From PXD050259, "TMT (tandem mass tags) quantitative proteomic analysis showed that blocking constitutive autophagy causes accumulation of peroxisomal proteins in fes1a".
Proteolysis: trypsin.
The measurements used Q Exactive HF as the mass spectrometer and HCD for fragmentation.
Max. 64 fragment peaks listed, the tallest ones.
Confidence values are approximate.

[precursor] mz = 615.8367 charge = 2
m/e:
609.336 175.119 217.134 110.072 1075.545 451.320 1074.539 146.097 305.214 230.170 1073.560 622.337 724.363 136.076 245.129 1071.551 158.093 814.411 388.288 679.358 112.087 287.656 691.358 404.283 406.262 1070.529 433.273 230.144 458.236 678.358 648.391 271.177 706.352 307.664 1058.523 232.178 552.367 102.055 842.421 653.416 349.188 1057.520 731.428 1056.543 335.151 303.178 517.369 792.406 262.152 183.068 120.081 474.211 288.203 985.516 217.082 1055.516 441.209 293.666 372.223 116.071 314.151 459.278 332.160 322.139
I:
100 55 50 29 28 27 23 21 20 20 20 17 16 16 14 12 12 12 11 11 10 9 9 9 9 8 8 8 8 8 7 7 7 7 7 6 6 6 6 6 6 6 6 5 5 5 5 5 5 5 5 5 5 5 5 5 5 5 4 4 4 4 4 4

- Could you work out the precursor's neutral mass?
  Multiplying (m/z − 1.00728) by 2 gives a neutral mass of 1229.659 Da.

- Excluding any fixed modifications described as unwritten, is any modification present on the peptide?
  Affirmative: a TMTpro tag on the N-terminus.

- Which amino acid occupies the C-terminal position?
  R (arginine).

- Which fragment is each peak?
  immonium R-NH3: 112.087
immonium Y: 136.076
y1-NH3: 158.093
y1: 175.119
y2-NH3: 271.177
y2: 288.203
whole tag: 305.214
internal-GYT: 322.139
y3-NH3: 372.223
b1: 406.262
y5: 609.336
b3: 622.337
b4: 679.358
y6-H2O: 706.352
y6: 724.363
b5: 842.421

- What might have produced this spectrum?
  (tmtpro)-TTDGYTLR (99%)

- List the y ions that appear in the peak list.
  y1, y2, y5 and y6.